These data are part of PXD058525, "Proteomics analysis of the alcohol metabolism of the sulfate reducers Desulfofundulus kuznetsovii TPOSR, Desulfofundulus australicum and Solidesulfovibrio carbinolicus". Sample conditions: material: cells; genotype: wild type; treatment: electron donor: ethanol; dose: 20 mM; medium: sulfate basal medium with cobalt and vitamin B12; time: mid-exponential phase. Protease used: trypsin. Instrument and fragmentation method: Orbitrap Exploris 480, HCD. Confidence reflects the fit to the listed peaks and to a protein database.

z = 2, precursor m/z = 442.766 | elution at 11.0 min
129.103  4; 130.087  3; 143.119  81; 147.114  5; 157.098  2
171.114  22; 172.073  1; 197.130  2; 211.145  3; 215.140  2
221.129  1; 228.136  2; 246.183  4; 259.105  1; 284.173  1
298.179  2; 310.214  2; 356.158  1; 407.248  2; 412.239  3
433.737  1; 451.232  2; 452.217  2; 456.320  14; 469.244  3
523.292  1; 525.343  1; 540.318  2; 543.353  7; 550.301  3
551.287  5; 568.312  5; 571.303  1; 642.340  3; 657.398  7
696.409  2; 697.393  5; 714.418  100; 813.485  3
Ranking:
* AVGNSPLVK - 99%
PTMs: none; Chemical formula: C39H69N11O12; Theoretical neutral mass: 883.5127 Da; Bond coverage: 7 of 8; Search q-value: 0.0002; Source protein: Arginine biosynthesis bifunctional protein ArgJ (argJ, A0A4P6HY75); Location: 297-305; Precursor neutral mass: 883.517 Da; Residues whose order the peaks leave open: P6-L7
Interpreted peaks:
* 147.114 = y1
* 246.183 = y2
* 456.320 = y4
* 543.353 = y5
* 657.398 = y6
* 714.418 = y7
* 813.485 = y8
* 407.248 = y8++
* 171.114 = b2
* 228.136 = b3
* 129.103 = y1-H2O
* 130.087 = y1-NH3
* 525.343 = y5-H2O
* 696.409 = y7-H2O
* 697.393 = y7-NH3
* 143.119 = a2
* 157.098 = int VG
* 172.073 = int GN
* 211.145 = int PL
* 259.105 = int GNS
* 298.179 = int SPL
* 310.214 = int PLV
* 356.158 = int GNSP